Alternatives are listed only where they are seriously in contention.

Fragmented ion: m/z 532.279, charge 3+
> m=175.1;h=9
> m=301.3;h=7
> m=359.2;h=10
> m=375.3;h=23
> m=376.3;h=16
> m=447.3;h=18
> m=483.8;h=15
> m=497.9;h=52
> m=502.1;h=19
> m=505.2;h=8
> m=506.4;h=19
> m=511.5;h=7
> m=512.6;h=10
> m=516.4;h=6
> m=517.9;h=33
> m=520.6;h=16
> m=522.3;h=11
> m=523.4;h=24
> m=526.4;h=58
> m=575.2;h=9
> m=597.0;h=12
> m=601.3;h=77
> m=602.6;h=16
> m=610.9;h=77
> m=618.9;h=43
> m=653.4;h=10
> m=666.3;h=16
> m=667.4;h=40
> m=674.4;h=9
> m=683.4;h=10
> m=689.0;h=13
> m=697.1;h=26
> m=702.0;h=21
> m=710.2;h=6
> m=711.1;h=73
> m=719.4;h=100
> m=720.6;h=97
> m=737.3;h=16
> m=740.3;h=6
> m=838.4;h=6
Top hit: (tmt)-EFC(cam)ATRPELSR
Match probability: 0.99
Mods: a TMT 6/10/11-plex tag on the N-terminus and carbamidomethylation on C3
Formula: C65[13C]4H112N19[15N]O21S
Matched intensity: 63%
Backbone bonds with an ion: 9 of 10
Protein's organism: Homo sapiens
Annotation: y1 at 175.1, y3 at 375.3, y5 at 601.3, y5++ at 301.3, y10++ at 618.9, b1 at 359.2, b2 at 506.4, b3 at 666.3, b4 at 737.3, b5 at 838.4, b6++ at 497.9, b8++ at 610.9, b9++ at 667.4, b10++ at 711.1, y6-NH3 at 740.3, b4-H2O at 719.4, b10-H2O++ at 702.0, p-H2O+++ at 526.4

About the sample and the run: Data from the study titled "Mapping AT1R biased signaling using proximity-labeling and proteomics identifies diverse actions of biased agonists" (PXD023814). This one is from Homo sapiens. Recorded for this sample: material: cells (streptavidin-enriched proximity-labeled proteins); genotype: doxycycline-inducible AT1R-APEX overexpression; extract: biotin-streptavidin enrichment; method: TMT multiplexed labeling, Orbitrap. Proteins were proteolysed with trypsin. Fragmentation type: CID. Fragment masses are of low resolution, good to about 0.5 m/z.